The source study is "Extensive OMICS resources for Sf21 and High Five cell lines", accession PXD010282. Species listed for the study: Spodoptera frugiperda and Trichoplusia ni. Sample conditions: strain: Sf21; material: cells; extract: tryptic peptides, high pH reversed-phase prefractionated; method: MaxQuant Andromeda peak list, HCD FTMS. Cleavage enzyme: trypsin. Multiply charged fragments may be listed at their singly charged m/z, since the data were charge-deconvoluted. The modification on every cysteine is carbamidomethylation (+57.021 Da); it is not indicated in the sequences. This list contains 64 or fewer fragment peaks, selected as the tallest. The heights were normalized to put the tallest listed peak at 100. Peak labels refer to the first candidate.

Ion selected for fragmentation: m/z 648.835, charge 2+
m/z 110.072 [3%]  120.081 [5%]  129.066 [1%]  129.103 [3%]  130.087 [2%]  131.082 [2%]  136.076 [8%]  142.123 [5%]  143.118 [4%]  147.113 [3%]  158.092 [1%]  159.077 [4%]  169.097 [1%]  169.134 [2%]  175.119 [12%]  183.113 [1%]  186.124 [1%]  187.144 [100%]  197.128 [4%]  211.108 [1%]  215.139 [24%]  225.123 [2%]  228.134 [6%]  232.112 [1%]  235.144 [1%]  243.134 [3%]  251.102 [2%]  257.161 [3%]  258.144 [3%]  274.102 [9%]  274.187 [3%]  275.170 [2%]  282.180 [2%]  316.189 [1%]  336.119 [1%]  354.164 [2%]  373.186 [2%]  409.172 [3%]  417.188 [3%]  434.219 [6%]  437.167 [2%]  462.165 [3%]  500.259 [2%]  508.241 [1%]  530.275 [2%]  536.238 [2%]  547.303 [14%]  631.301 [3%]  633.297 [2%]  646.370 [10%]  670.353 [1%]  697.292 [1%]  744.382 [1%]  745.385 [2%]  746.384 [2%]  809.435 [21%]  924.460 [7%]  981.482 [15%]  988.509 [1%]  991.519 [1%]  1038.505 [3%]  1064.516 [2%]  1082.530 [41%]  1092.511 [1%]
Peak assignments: 175.119 -> y1 +R, 274.187 -> y2 +V, 434.219 -> y3 +C, 547.303 -> y4 +L, 646.370 -> y5 +V, 809.435 -> y6 +Y, 924.460 -> y7 +D, 981.482 -> y8 +G, 1082.530 -> y9 +T, 215.139 -> b2 +TI, 316.189 -> b3 +T, 158.092 -> y1-NH3, 257.161 -> y2-NH3, 417.188 -> y3-NH3, 530.275 -> y4-NH3, 1064.516 -> y9-H2O, 197.128 -> b2-H2O, 187.144 -> a2, 131.082 -> int. TG-CO, 159.077 -> int. TG, 274.102 -> int. TGD, 336.119 -> int. GDY, 437.167 -> int. TGDY, 136.076 -> Y immonium
Likeliest peptide: TITGDYVLCVR 99%
Mods: only the fixed ones; Matched intensity: 77%; Cleavages seen: 9 of 10; Order not fixed by the main ion series: T1-I2